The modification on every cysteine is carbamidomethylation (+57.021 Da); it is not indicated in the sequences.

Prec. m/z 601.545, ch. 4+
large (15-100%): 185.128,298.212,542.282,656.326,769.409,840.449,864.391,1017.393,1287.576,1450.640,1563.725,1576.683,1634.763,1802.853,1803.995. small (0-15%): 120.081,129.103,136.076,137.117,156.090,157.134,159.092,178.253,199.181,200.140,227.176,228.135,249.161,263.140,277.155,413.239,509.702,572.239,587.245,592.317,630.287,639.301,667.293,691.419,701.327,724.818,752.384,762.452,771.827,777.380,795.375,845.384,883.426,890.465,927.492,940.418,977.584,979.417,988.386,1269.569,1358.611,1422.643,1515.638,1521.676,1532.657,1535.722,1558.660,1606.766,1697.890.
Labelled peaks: 136.08 -> imm(Y), 185.13 -> y1, 200.14 -> internal-LN-CO, 228.14 -> internal-LN, 249.16 -> internal-YI-CO, 277.16 -> internal-YI, 298.21 -> y2, 413.24 -> y3, 542.28 -> y4, 630.29 -> b5, 639.30 -> y5-NH3, 656.33 -> y5, 701.33 -> b6, 752.38 -> y6-NH3, 769.41 -> y6, 840.45 -> y7, 864.39 -> b7, 979.42 -> b8, 1269.57 -> b11-H2O, 1287.58 -> b11, 1422.64 -> a12, 1450.64 -> b12, 1535.72 -> a13, 1563.73 -> b13, 1606.77 -> a14, 1634.76 -> b14
Sequence: GYR[Label:13C(6)15N(4)]QDAYDGK[Label:13C(6)15N(2)]DYIALNEDLR[Label:13C(6)15N(4)] [very high]
Molecular formula: C85[13C]18H155N19[15N]10O36
Calculated monoisotopic mass: 2402.1497 Da
Bond coverage: 13 of 19
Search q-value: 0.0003
Protein's organism: Homo sapiens
Measured neutral mass: 2402.151 Da

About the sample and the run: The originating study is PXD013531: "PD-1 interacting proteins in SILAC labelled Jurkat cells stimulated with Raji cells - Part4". organism=Homo sapiens. The sample: strain: Jurkat T cells with heavy-labelled Raji B cells; material: PD-1-OST affinity-purified complexes from cell lysate; extract: Strep-Tactin affinity purification. Digestion protease: trypsin. The instrument used was Orbitrap Fusion Lumos. Where isotope peaks gave a fragment's charge, it was converted to its singly charged m/z.